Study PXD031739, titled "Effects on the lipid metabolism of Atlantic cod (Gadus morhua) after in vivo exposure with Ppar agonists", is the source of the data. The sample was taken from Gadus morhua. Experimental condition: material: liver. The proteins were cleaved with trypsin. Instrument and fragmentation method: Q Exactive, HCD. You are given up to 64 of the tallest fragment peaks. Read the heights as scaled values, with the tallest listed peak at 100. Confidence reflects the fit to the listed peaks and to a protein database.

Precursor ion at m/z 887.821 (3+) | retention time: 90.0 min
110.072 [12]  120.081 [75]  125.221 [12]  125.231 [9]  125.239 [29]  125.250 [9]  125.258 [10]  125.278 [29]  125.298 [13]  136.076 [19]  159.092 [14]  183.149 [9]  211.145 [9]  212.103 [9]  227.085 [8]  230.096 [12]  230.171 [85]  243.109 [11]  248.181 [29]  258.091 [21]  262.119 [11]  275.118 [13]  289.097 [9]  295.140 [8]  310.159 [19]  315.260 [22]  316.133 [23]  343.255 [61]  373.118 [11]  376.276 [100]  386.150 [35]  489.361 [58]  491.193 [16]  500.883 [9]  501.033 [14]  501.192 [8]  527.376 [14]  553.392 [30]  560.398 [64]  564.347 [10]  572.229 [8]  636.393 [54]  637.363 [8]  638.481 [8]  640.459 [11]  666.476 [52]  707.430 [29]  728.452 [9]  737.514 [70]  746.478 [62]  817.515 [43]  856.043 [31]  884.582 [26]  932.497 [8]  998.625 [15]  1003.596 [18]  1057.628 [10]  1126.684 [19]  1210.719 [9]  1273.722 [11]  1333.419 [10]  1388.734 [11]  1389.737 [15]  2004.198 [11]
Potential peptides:
1) (tmt)-LPLLAFNQM(ox)PC(cam)QWAWALK(tmt) [99%]
Molecular formula: C120[13C]8H195N27[15N]2O28S2
Explained intensity: 65%
Backbone bonds with an ion: 14 of 17
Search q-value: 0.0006
Protein match: Alpha-L-fucosidase (fuca2, A0A8C4ZFG2)
Location: 433-450
Taxon: Gadus morhua
Measured neutral mass: 2660.441 Da
Annotation:
- imm(F), 120.08
- imm(W), 159.09
- PL-CO internal, 183.15
- PL internal, 211.15
- PC(cam)-CO internal, 230.10
- whole tag, 230.17
- NQ internal, 243.11
- PC(cam) internal, 258.09
- FN internal, 262.12
- C(cam)Q internal, 289.10
- a1, 315.26
- b1, 343.26
- y1, 376.28
- PC(cam)Q internal, 386.15
- y2, 489.36
- b3, 553.39
- y3, 560.40
- PC(cam)QW internal, 572.23
- a4, 638.48
- b4, 666.48
- b5, 737.51
- y4, 746.48
- y5, 817.52
- b6, 884.58
- b7, 998.63
- y6, 1003.60
- b8, 1126.68
- b9, 1273.72
- y9, 1388.73
- y9 M+1, 1389.74